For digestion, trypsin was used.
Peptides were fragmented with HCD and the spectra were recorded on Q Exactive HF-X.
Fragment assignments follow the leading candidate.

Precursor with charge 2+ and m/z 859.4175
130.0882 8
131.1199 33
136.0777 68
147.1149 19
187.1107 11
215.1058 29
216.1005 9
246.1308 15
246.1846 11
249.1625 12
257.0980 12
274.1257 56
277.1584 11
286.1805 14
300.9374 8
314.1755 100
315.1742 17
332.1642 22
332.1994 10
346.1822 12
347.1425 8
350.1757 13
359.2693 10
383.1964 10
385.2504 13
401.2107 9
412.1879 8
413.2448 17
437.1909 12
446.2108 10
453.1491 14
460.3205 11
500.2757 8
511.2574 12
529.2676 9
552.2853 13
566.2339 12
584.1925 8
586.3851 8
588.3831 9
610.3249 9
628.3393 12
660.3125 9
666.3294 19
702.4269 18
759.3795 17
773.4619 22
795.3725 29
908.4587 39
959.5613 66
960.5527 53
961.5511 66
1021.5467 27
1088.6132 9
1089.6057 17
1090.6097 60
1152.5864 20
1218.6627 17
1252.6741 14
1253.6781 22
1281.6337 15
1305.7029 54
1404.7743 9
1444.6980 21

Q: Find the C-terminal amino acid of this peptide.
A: Lysine [K].

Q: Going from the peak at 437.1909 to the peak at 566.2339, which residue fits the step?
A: The observed gap, 129.0430, agrees with the residue mass of glutamate (E), 129.0426.

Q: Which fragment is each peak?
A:
147.1149 → y1 +K
332.1994 → y3 +NA
552.2853 → y5 +GY
666.3294 → y6 +N
795.3725 → y7 +E
908.4587 → y8 +L
1021.5467 → y9 +L
1152.5864 → y10 +M
1281.6337 → y11 +E
1444.6980 → y12 +Y
274.1257 → b2 +LC[Carbamidomethyl]
437.1909 → b3 +Y
566.2339 → b4 +E
130.0882 → y1-NH3
315.1742 → y3-NH3
246.1308 → a2
453.1491 → internal C[Carbamidomethyl]YE
584.1925 → internal C[Carbamidomethyl]YEM
136.0777 → Imm-Y

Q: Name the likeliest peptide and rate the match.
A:
#1 LC[Carbamidomethyl]YEMLLENGYNAK, very likely, 90%

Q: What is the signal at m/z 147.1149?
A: m/z 147.1149 = y1; the last residue (K), charge 1+.

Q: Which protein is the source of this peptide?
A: Glycerol dehydrogenase (MX635_09215, A0AAW8RED7, Carnobacterium divergens), residues 215 to 228 (shared; other genes: 1).